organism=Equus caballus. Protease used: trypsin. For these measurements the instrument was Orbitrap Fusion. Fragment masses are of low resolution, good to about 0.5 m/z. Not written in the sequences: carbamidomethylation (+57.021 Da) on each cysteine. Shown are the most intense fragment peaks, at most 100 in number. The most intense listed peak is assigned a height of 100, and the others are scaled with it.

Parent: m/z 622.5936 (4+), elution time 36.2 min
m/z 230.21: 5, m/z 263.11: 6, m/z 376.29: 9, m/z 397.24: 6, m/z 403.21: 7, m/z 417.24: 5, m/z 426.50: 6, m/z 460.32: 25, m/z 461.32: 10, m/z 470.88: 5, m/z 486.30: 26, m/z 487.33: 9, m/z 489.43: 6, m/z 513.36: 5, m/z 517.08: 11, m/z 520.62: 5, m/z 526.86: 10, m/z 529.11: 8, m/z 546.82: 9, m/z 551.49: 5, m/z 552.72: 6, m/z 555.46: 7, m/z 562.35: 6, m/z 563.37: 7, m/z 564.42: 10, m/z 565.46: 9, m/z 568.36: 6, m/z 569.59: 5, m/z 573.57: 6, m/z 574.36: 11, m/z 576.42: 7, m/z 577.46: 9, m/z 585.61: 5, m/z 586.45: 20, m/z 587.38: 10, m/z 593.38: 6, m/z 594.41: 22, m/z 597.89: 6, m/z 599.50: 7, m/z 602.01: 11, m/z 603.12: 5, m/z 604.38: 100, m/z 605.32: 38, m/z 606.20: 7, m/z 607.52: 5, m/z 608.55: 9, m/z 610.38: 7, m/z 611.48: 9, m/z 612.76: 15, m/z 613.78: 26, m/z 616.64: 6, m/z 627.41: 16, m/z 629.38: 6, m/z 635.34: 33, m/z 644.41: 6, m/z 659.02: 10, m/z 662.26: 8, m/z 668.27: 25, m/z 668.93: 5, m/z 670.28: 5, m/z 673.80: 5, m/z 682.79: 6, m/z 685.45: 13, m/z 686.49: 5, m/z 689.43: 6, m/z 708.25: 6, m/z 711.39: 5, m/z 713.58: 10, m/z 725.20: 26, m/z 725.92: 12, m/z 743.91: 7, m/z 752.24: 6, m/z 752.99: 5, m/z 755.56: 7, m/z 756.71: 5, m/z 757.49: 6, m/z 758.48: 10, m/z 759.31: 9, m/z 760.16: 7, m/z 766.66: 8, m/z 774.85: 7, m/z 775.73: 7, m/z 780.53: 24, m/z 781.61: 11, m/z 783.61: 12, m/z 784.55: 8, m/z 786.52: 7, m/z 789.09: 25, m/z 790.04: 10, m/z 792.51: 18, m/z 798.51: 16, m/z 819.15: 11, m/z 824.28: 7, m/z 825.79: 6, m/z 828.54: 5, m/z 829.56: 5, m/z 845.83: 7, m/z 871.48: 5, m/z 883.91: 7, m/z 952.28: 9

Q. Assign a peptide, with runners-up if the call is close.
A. [+42.0106]-ATVKDQLIQNLLKEEHVPQNK
Match confidence: 98%

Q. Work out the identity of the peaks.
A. 486.30 [y4], 487.33 [y4 iso1], 577.46 [b10++], 602.01 [y15+++], 611.48 [y10++], 635.34 [b16+++], 685.45 [b6], 686.49 [b6 iso1], 725.20 [y12++], 789.09 [y13++], 792.51 [y20+++], 798.51 [b7], 819.15 [b14++], 952.28 [b16++]

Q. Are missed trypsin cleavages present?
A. 2: after K4 and K13.

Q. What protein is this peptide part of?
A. L-lactate dehydrogenase (LDHA, A0A9L0S7B8), residues 96 to 116.

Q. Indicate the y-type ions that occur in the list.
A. y4, y10, y12, y13, y15 and y20.

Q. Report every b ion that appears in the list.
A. b6, b7, b10, b14 and b16.